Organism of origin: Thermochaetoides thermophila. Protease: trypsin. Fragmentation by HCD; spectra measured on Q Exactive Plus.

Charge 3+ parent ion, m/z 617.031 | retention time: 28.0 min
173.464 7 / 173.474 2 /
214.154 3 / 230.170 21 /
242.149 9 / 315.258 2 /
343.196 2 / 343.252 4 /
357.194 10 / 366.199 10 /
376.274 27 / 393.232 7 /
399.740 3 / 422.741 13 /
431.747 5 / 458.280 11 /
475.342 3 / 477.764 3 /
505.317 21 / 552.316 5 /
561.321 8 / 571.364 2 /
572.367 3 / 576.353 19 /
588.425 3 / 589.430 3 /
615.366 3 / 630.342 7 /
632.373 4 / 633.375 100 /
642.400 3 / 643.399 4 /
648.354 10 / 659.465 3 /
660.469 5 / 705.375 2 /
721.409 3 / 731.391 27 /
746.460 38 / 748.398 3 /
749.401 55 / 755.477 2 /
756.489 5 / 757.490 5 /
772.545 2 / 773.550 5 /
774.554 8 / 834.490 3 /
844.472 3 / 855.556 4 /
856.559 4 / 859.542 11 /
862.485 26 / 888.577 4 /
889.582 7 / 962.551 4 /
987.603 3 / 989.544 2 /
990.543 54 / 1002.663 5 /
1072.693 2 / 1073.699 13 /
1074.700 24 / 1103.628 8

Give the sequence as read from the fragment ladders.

The precursor m/z of 617.031 at charge 3+ translates to a neutral mass of 1848.071 Da.

y-ion series, C-terminus onward, starting at 19.018 (water plus a proton):
y1 376.274: +357.256 = K(+229.16)
y2 505.317: +129.043 = E
y3 576.353: +71.036 = A
y4 633.375: +57.022 = G
y5 746.460: +113.085 = L/I
y6 859.542: +113.082 = L/I
y7 987.603: +128.061 = Q
From the last y ion to the intact peptide (MH+): 861.48 = unidentified residues

b series, N-terminal residue first, counted from a proton (1.007):
b1 393.232: +392.225 = Y with the terminal +229.16
b3 561.321: +168.089 = perhaps A + P (order unknown)
b4 648.354: +87.033 = S
b5 749.401: +101.047 = T
b6 862.485: +113.084 = L/I
b7 990.543: +128.058 = Q
b8 1103.628: +113.085 = L/I

Result: [+229.1629]-Y{168.089}STLQLLGAEK[+229.1629], incomplete where a mass is shown. L is written for L/I.

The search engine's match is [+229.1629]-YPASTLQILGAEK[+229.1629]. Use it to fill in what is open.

168.089: PA, 168.090 by calculation
Calculated mass 1848.076 Da; observed 1848.071 Da.

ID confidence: very strong, 99%
Peak labels: 633.38 is y4; 749.40 is b5; 990.54 is b7; 746.46 is y5; 376.27 is y1; 731.39 is b5-H2O; 862.49 is b6; 230.17 is cleaved tag; 505.32 is y2; 576.35 is y3; 859.54 is y6; 648.35 is b4; 242.15 is internal LQ; 1103.63 is b8; 561.32 is b3; 393.23 is b1; 630.34 is b4-H2O; 962.55 is a7; 844.47 is b6-H2O; 721.41 is a5; 214.15 is internal LQ-CO; 834.49 is a6; 987.60 is y7; 615.37 is y4-H2O; 343.20 is internal TLQ